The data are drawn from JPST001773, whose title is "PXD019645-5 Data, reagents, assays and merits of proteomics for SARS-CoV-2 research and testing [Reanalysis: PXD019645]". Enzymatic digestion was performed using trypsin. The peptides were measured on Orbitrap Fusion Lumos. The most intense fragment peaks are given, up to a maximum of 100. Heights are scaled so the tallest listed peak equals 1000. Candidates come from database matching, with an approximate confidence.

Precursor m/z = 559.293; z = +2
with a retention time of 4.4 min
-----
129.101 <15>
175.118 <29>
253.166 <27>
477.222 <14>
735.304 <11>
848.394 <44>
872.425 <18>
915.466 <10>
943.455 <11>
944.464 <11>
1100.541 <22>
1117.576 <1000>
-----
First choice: LRIEEC(cam)AAR (90%)
Mods: carbamidomethylation on C6
Calculated mass: 1116.5710 Da
Matched intensity: 97%
Bonds covered: 5 of 8
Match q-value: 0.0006
Observed mass: 1116.571 Da
Order not shown by the fragments: L1-R2, C6-A7
Annotated peaks: 175.118 = y1 | 253.166 = b2-NH3 | 477.222 = y4 | 735.304 = y6 | 848.394 = y7 | 872.425 = b7 | 915.466 = a8 | 943.455 = b8 | 944.464 = b8 iso1 | 1117.576 = parent